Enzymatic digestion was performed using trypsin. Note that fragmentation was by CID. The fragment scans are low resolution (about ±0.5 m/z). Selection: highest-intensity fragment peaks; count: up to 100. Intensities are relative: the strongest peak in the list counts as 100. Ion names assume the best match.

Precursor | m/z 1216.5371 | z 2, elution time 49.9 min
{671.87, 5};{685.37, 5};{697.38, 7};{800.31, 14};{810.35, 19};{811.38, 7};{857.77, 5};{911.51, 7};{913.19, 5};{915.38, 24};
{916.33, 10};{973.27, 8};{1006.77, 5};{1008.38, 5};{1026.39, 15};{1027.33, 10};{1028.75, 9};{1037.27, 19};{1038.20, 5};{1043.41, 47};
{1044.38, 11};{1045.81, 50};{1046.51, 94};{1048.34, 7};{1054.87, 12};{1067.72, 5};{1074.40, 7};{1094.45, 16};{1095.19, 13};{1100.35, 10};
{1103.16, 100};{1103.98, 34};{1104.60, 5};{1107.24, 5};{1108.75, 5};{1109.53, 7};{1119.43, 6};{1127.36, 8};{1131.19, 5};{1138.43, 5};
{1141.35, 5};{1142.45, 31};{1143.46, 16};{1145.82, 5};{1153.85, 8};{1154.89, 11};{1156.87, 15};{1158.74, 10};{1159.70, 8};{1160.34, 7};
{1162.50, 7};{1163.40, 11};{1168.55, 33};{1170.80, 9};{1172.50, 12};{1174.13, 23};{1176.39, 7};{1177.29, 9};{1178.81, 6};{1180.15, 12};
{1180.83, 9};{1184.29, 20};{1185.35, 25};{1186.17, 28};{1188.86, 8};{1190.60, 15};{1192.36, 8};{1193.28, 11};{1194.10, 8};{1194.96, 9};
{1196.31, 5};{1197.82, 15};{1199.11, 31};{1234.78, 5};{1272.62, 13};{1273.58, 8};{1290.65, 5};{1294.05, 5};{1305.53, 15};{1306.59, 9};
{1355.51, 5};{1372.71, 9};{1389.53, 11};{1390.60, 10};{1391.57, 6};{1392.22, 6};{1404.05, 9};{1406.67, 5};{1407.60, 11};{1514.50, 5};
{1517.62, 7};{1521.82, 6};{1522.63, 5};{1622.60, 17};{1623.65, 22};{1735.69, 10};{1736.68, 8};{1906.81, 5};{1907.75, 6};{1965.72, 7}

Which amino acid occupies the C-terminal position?
K, that is, lysine.

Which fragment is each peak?
b7+ 697.38
y7+ 800.31
b8+ 810.35
b8+ isotope 811.38
b9+ 911.51
y8+ 915.38
y8+ isotope 916.33
b10-H2O+ 1008.38
b10+ or y9-NH3+ 1026.39
y9+ 1043.41
y9+ isotope 1044.38
y19++ 1045.81
y20++ 1103.16
b11-H2O+ 1109.53
y21++ 1138.43
y10+ 1142.45
y10+ isotope 1143.46
b12-H2O+ 1272.62
b12+ 1290.65
y11+ 1305.53
y11+ isotope 1306.59
b13-NH3+ 1372.71
y12-NH3+ or b13+ 1389.53
y12+ 1406.67
b14+ 1517.62
y14+ 1622.60
y15+ 1735.69
y15+ isotope 1736.68
y17+ 1906.81
y17+ isotope 1907.75

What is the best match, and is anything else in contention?
[Carbamidomethyl]-VANPSGNLTDTYVQDC[Carbamidomethyl]GDGTYK [85%]

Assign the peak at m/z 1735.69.
m/z 1735.69 is labelled y15+, which refers to the last 15 residues (LTDTYVQDCGDGTYK), charge 1+.